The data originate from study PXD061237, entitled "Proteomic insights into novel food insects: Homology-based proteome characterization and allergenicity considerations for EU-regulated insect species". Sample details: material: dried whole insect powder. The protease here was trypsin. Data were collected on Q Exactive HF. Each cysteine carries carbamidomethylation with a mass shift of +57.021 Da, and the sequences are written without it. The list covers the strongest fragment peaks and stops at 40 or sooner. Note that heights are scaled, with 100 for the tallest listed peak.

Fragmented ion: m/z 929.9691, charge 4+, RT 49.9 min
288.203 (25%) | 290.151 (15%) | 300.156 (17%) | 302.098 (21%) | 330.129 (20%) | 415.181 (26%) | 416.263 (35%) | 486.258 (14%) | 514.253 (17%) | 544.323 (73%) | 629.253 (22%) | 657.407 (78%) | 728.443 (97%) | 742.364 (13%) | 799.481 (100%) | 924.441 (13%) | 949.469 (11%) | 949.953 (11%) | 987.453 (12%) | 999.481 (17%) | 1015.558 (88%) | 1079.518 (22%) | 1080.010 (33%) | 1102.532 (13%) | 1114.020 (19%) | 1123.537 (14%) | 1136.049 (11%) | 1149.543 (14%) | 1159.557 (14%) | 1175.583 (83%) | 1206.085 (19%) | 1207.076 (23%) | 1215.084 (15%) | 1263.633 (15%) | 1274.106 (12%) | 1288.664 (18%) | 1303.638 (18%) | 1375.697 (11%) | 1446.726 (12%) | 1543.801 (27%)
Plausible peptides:
1. LADDVDLEQIAAETHGHVGADLASLCSEAALQQIR (confidence 99%)
Mods: only the fixed ones
Elemental formula: C156H254N46O57S
Calculated mass: 3715.8112 Da
Matched intensity: 76%
Fragment assignments: [(288.203, "y2"), (300.156, "b3"), (302.098, "internal ADD"), (330.129, "internal DDV"), (415.181, "b4"), (416.263, "y3"), (486.258, "a5"), (514.253, "b5"), (544.323, "y4"), (657.407, "y5"), (728.443, "y6"), (742.364, "b7"), (799.481, "y7"), (1015.558, "y9"), (1079.518, "b21 2+"), (1080.010, "b21 2+ isotope"), (1136.049, "b22 2+"), (1175.583, "y10"), (1206.085, "b24-H2O 2+"), (1215.084, "b24 2+"), (1288.664, "y11"), (1375.697, "y12"), (1446.726, "y13")]